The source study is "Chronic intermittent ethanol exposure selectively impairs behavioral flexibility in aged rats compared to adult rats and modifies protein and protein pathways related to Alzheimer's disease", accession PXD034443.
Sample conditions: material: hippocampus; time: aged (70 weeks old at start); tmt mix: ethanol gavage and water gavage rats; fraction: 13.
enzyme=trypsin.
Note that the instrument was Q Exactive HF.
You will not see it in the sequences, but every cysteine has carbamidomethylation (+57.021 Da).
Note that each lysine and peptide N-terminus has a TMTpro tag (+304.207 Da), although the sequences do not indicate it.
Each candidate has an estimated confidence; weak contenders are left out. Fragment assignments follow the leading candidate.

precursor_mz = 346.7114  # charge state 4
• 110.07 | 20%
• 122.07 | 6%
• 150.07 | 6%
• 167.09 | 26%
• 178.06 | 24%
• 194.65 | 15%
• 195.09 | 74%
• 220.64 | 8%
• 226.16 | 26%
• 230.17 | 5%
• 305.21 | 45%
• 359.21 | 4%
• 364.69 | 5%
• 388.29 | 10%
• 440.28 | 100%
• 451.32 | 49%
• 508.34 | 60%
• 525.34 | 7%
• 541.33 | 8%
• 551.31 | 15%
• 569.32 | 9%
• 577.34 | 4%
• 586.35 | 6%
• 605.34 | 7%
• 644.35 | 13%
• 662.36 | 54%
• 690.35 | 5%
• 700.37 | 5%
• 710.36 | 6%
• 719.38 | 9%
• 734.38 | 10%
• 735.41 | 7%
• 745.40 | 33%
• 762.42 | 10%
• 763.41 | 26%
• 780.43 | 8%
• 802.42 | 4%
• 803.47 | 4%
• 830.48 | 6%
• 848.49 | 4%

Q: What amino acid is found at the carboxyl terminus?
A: It is lysine (K).

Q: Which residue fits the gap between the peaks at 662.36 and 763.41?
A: The spacing comes out at 101.05. That corresponds to threonine (T), residue mass 101.05.

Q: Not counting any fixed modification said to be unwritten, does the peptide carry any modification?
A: No.

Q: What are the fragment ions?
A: 451.32 (y1) | 226.16 (y1^2) | 508.34 (y2) | 662.36 (b3) | 763.41 (b4) | 644.35 (b3-H2O) | 745.40 (b4-H2O) | 735.41 (a4) | 110.07 (imm. H) | 305.21 (whole tag)

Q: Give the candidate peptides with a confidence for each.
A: GHYTIGK, 0.95

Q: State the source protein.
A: Tubulin alpha-1A chain (Tuba1a, P68370), residues 106 to 112; number of other genes with the same peptide: 7.

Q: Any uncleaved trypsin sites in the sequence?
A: Zero missed sites.

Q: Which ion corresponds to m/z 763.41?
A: m/z 763.41 is labelled b4, which refers to the first 4 residues (GHYT), charge 1+.